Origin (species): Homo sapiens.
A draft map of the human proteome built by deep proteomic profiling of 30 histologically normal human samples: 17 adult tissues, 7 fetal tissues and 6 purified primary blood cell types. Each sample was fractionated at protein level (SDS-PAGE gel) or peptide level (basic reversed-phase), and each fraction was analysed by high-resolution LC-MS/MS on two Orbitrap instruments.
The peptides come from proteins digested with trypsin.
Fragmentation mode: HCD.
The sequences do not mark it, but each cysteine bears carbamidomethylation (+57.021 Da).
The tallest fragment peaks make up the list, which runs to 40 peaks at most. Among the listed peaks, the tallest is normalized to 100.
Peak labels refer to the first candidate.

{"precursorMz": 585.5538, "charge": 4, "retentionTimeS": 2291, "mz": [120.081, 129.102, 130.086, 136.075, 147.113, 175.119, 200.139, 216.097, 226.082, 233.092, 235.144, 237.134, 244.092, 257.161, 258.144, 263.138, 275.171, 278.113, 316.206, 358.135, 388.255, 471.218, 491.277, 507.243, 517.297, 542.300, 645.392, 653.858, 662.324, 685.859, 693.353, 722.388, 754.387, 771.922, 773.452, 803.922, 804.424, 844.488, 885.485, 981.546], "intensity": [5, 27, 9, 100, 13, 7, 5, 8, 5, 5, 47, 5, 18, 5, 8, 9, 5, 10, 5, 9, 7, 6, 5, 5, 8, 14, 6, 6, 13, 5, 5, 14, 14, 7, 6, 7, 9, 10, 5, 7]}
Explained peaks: imm(Y) 136.08; a2 235.14; y1-H2O 129.10; NE internal 244.09; y12-CH4SO++ 722.39; y12++ 754.39; y1 147.11; YN internal 278.11; y7 844.49; y1-NH3 130.09; NEN internal 358.14; y13++ iso1 804.42; b2 263.14; NE-CO internal 216.10; y4 517.30; y2-NH3 258.14; y13++ 803.92; y3 388.26; y8 981.55; y13-CH4SO++ 771.92; y6 773.45; y11-CH4SO++ 653.86; y5 645.39; NENL internal 471.22; y8++ 491.28; y2 275.17; y11++ 685.86; NE-H2O internal 226.08; VH internal 237.13; y2-H2O 257.16
Peptide: VYNENLVHM[Oxidation]IEHAQKELQK - confident
Mods: oxidation on M9 | Molecular formula: C102H163N29O32S | Species: Homo sapiens | Observed mass: 2338.186 Da